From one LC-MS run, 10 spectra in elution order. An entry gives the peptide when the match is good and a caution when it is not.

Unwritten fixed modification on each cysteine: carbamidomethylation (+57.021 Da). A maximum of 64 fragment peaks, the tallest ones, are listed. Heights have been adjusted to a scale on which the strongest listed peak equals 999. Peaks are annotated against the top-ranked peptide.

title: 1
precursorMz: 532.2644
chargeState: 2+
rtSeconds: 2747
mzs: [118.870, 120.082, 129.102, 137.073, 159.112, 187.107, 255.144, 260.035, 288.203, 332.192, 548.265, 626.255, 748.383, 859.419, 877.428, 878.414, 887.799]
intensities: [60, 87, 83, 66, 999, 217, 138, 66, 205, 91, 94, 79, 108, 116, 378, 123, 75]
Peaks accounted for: y1-H2O 129.102, a2 159.112, b2 187.107, y3 332.192, y5 548.265, y7 748.383, y8-H2O 859.419, y8 877.428
Match: SVESLSEGQK
ID confidence: strong, 90%

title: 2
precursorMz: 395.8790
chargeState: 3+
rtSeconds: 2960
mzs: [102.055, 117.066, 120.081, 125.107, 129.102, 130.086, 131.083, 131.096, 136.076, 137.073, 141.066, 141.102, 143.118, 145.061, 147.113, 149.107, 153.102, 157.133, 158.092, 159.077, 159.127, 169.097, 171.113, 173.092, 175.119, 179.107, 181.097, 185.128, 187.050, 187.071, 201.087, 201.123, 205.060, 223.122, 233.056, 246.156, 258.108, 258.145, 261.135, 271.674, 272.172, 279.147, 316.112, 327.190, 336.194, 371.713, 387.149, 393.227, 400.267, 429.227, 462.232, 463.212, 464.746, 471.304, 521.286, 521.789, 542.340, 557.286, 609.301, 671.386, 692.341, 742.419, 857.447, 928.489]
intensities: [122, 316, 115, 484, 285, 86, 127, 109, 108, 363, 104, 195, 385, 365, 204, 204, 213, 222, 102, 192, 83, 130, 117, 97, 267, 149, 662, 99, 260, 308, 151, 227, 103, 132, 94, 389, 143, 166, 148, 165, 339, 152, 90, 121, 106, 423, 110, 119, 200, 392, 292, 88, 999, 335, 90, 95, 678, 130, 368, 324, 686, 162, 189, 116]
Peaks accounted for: E immonium 102.055, a2 117.066, b2 145.061, y1-NH3 158.092, y1 175.119, int. ADA 258.108, b3 258.145, y5^2+ 271.674, y2 272.172, int. DAE 316.112, y6-H2O^2+ 327.190, y6^2+ 336.194, y7^2+ 371.713, int. ADAE 387.149, y3 400.267, y8^2+ 429.227, y9^2+ 464.746, y4 471.304, y10^2+ 521.286, y10^2+ isotope 521.789, y5 542.340, y6 671.386, y7 742.419, y8 857.447, y9 928.489
Match: SGLADAEAAKPR
ID confidence: very strong, 99%

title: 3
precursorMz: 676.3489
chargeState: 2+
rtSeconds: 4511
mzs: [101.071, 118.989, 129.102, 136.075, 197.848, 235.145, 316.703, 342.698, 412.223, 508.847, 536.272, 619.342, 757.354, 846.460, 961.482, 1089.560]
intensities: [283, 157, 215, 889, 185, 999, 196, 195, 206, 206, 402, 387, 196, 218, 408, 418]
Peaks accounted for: Q immonium 101.071, y1-H2O 129.102, Y immonium 136.075, a2 235.145, y10-H2O^2+ 536.272, y6 619.342, y8 846.460, y9 961.482, y10 1089.560
Match: YVQDNISSQVAK
ID confidence: strong, 90%

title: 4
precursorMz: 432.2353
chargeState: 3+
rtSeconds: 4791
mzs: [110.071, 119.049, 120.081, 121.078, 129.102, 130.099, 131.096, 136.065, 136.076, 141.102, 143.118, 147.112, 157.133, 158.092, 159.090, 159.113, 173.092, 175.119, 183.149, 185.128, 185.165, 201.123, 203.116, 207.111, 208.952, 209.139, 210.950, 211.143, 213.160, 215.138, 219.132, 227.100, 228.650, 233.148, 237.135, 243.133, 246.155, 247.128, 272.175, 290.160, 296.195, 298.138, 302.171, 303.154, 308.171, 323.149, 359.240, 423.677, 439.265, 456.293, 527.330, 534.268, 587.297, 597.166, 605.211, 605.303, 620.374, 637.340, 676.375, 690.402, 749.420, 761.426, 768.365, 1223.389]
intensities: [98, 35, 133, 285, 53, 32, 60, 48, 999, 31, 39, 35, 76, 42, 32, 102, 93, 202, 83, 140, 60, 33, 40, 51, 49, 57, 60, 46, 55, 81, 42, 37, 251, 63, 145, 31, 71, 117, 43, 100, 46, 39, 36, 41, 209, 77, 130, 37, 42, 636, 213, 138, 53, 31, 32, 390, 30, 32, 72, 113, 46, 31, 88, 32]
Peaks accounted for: H immonium 110.071, Y immonium 136.076, int. LA-CO 157.133, y1-NH3 158.092, y1 175.119, int. PL-CO 183.149, int. LA 185.128, b4^2+ 203.116, a2 209.139, int. PL 211.143, int. PE 227.100, y4^2+ 228.650, b2 237.135, y2 246.155, b3-H2O 290.160, int. APE 298.138, b6^2+ 303.154, b3 308.171, y3 359.240, y4-NH3 439.265, y4 456.293, y5 527.330, b5 534.268, b6-H2O 587.297, b6 605.303, y6 690.402, y7 761.426, b7 768.365
Match: HVAPEAYAPLAR
ID confidence: very strong, 99%

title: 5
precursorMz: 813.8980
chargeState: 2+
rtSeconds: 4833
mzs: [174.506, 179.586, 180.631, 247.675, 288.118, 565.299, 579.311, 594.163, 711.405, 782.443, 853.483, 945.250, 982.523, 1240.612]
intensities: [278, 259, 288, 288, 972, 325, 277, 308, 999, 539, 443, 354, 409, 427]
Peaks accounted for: b3 288.118, int. PAPVAE 565.299, y7 711.405, y8 782.443, y9 853.483, y10 982.523, y12 1240.612
Match: SAEVEEEAAPAPVAEK
ID confidence: strong, 90%

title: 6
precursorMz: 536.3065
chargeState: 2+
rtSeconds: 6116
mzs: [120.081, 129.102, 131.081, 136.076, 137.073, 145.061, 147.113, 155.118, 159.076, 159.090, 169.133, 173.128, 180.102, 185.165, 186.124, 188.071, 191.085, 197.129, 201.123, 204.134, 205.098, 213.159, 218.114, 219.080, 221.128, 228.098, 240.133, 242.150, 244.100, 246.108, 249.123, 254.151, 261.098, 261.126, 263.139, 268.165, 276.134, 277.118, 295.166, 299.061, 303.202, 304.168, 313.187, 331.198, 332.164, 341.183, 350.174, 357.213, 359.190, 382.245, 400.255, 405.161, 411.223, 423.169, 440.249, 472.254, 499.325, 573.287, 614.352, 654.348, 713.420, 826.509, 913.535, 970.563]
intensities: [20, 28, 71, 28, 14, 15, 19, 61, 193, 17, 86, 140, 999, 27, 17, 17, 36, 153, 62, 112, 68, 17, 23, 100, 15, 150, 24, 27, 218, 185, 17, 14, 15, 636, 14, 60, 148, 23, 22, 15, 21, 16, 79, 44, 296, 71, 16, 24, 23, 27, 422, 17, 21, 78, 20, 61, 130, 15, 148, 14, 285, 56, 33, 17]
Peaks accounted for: y1-H2O 129.102, a2 131.081, y1 147.113, b2 159.076, y2-H2O 186.124, y2 204.134, a3 218.114, b3-H2O 228.098, b3 246.108, int. PVG 254.151, y3 303.202, a4 331.198, b4-H2O 341.183, y7^2+ 357.213, b4 359.190, y4-H2O 382.245, y4 400.255, int. VDVP 411.223, b5-H2O 440.249, y5 499.325, b6 573.287, y6 614.352, b7-H2O 654.348, y7 713.420, y8 826.509, y9 913.535, y10 970.563
Match: TGSIVDVPVGK
ID confidence: very strong, 99%

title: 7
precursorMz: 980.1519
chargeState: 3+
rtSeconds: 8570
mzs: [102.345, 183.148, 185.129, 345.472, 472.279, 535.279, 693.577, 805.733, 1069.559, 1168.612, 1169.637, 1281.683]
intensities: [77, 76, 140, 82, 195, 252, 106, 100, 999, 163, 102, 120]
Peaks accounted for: b2 185.129, y4 472.279, y10^2+ 535.279, y10 1069.559, y11 1168.612, y12 1281.683
Match: ALASEENTTEGPGQGTNIVPLDSNAPDLK
ID confidence: weak, 60%
Not ruled out: other - weak, 40%

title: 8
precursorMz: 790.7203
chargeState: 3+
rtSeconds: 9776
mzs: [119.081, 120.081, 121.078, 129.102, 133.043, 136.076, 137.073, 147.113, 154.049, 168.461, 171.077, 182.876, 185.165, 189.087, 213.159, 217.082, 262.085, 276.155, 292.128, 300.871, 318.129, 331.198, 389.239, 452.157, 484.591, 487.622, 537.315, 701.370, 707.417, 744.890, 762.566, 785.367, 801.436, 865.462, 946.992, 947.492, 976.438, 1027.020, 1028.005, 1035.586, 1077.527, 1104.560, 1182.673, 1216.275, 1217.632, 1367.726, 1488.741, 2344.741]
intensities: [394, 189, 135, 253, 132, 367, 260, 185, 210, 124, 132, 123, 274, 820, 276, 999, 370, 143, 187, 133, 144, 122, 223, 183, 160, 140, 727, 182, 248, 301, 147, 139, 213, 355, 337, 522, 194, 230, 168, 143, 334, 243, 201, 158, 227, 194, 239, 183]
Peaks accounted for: y1-H2O 129.102, C(cam) immonium 133.043, Y immonium 136.076, y1 147.113, a2 189.087, b2 217.082, int. TC 262.085, y2 276.155, int. YQ 292.128, b3 318.129, y3 389.239, int. CYQ 452.157, y12^2+ 701.370, y13^2+ 744.890, y14^2+ 801.436, y15^2+ 865.462, y16^2+ 946.992, y16^2+ isotope 947.492, y8 976.438, y17^2+ 1027.020, y18^2+ 1077.527, y9 1104.560, y10 1217.632
Match: SETCYQISLAIKDEVEDLEK
ID confidence: very strong, 99%

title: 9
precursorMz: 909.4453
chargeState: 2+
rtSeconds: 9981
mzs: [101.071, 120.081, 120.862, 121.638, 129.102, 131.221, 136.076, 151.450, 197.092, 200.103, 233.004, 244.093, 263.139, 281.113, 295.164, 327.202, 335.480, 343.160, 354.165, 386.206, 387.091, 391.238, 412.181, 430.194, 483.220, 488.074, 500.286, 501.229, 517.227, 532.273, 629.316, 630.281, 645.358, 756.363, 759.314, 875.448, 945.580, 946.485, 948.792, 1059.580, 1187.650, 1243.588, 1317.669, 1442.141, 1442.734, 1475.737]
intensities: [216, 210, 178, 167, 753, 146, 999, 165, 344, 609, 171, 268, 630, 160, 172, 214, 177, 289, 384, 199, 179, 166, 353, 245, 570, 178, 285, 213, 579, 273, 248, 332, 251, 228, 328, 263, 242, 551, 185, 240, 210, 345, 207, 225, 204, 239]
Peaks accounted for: Q immonium 101.071, y1-H2O 129.102, b2-H2O 197.092, b3 343.160, y3-NH3 386.206, b4-H2O 412.181, b4 430.194, b5-H2O 483.220, b5 501.229, y4 532.273, b6 630.281, y5 645.358, b7 759.314, y7 875.448, y8 946.485, y9 1059.580, y11 1317.669, y13 1475.737
Match: [+42.0106]-TAQSAEELATELEQQK
ID confidence: very strong, 99%

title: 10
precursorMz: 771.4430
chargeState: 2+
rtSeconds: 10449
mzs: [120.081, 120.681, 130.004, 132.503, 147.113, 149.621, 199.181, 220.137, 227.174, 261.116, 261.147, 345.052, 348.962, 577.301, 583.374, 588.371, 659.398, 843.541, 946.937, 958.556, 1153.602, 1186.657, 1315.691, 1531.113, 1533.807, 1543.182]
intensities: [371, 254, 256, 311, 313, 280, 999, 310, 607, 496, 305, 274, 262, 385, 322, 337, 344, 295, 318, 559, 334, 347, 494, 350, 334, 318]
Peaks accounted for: y1 147.113, a2 199.181, b2 227.174, y6 588.371, y7 659.398, y9 843.541, y10 958.556, y12 1186.657, y13 1315.691
Match: LLEDLDALAGTIAVK
ID confidence: very strong, 99%

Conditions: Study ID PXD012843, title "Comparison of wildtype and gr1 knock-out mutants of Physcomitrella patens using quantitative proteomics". Derived from Physcomitrium patens. Sample conditions: material: protonema; treatment: high light; time: 1 h; mixed genotypes: wild type background (plastid roGFP2 sensor line) and gr1 knockout. Cleavage enzyme: trypsin. Tandem mass spectra were obtained on Q Exactive by means of HCD fragmentation.